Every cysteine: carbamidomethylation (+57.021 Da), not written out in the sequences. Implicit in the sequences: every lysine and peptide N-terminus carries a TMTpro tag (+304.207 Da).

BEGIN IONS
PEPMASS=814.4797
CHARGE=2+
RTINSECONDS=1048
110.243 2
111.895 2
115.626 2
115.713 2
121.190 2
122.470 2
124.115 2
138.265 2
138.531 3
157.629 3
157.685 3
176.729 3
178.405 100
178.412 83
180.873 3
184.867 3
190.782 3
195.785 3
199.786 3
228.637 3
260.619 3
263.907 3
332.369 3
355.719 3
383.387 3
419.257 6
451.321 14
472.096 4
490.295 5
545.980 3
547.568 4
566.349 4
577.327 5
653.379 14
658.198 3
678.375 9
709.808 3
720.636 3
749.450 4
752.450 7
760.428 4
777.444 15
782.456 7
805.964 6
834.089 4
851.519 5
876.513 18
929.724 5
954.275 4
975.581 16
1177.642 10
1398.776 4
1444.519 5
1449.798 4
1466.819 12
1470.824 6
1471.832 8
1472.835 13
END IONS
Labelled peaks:
- 451.321: y1
- 566.349: y2
- 653.379: y3
- 752.450: y4
- 851.519: y5
- 419.257: b1
- 490.295: b2
- 577.327: b3
- 678.375: b4
- 777.444: b5
- 876.513: b6
- 975.581: b7
- 1177.642: b9
- 749.450: a5
- 805.964: precursor-NH3(2+)
Proposed sequence: NASTVVVSDK
ID confidence: 99%
Modifications: only the fixed ones
Precursor error: +0.7 ppm
Explained intensity: 29%
Backbone bonds with an ion: 9 of 9
Protein: Serine/threonine-protein phosphatase 1 regulatory subunit 10 (PPP1R10, Q96QC0)
Position in protein: 226-235
Neutral mass: 1626.945 Da
Residues the ladder does not order: none

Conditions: Sample: Homo sapiens. The sample: strain: HCT116; material: cell lysate; extract: soluble fraction after 48-58 °C heat gradient; multiplexed treatments: water control, O-acetyl-ADP-ribose, ADP-ribose, nicotinamide, NAD, AMP (1 mM each). The digestion used trypsin. For these measurements the instrument was Orbitrap Fusion Lumos and fragmentation was done by HCD.